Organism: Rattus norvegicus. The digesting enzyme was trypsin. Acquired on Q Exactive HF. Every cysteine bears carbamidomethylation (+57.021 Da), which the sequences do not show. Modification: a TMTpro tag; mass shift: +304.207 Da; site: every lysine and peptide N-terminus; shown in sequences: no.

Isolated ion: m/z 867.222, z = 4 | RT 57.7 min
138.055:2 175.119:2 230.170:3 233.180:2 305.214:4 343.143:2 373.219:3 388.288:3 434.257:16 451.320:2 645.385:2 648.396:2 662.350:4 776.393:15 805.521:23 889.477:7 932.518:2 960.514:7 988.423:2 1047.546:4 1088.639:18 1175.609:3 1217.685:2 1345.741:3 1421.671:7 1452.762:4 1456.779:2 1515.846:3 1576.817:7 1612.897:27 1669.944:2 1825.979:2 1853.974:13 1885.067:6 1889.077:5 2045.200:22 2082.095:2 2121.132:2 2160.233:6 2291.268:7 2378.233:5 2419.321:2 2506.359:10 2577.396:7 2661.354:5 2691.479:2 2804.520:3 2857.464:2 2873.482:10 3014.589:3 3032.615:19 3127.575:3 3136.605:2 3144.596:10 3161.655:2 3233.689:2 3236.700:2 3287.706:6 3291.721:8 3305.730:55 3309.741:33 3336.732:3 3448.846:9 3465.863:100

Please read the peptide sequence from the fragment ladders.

The precursor's neutral mass is 3464.859 Da, given m/z 867.222 and charge 4+.

y series (read from the C-terminus; start 19.018, water plus a proton):
y1 175.119: +156.101 = R
y3 373.219: +198.100 = a gap that fits P + T (order open)
y4 805.521: +432.302 = K(+304.21)
y 1088.639: +283.118 = a gap that fits P + W (order open)
y 1217.685: +129.046 = E
y 1345.741: +128.056 = Q
y 1515.846: +170.105 = a gap that fits A + V, or G + L/I (order open)
y 1612.897: +97.051 = P
y 2045.200: +432.303 = K(+304.21)
y 2160.233: +115.033 = perhaps D
y 2291.268: +131.035 = M
y 2419.321: +128.053 = Q
y 2506.359: +87.038 = S
y 2577.396: +71.037 = A
y 2804.520: +227.124 = a gap that fits A + R, or L/I + N, or Q + V (order open)
y 3032.615: +228.095 = a gap that fits D + L/I, or E + V, or M + P, or N + N (order open)
Final y -> MH+: 433.25 = E with the terminal +304.21

For the b series, read from the N-terminus and start from a proton (1.007):
b1 434.257: +433.250 = E with the terminal +304.21
b3 662.350: +228.093 = a gap that fits D + L/I, or E + V, or M + P, or N + N (order open)
b4 776.393: +114.043 = N
b5 889.477: +113.084 = L/I
b6 960.514: +71.037 = A
b7 1047.546: +87.032 = S
b8 1175.609: +128.063 = Q
b10 1421.671: +246.062 = a gap that fits D + M (order open)
b11 1853.974: +432.303 = K(+304.21)
b 2121.132: +267.158 = a gap (residues unknown)
b 2378.233: +257.101 = a gap that fits A + W, or C(+57.02) + P, or E + Q (order open)
b 2661.354: +283.121 = a gap that fits P + W (order open)

What the steps support is E[gap 228.093]NLASQM[gap 115.033]KP[gap 170.105]QE[gap 283.121]K[gap 198.100]R; they leave the rest open. I and L are not distinguished.

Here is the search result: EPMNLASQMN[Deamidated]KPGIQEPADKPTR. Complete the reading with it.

The gap of 228.093 is PM, calculated 228.093.
The gap of 115.033 is N[Deamidated], calculated 115.027.
The gap of 170.105 is GI, calculated 170.106.
The gap of 283.121 is PAD, calculated 283.117.
The gap of 198.100 is PT, calculated 198.100.
Calculated mass 3464.858 Da; observed 3464.859 Da.

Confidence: 99%
Peak identities: 175.119 -> y1 | 305.214 -> tag ion | 343.143 -> internal PMN | 373.219 -> y3 | 434.257 -> b1 | 645.385 -> internal N[Deamidated]KP | 662.350 -> b3 | 776.393 -> b4 | 805.521 -> y4 | 889.477 -> b5 | 932.518 -> a6 | 960.514 -> b6 | 1047.546 -> b7 | 1088.639 -> y7 | 1175.609 -> b8 | 1217.685 -> y8 | 1345.741 -> y9 | 1421.671 -> b10 | 1515.846 -> y11 | 1612.897 -> y12 | 1825.979 -> a11 | 1853.974 -> b11 | 2045.200 -> y13 | 2121.132 -> b14 | 2160.233 -> y14 | 2291.268 -> y15 | 2378.233 -> b16 | 2419.321 -> y16 | 2506.359 -> y17 | 2577.396 -> y18 | 2661.354 -> b19 | 2804.520 -> y20 | 3014.589 -> y22-H2O | 3032.615 -> y22 | 3465.863 -> prec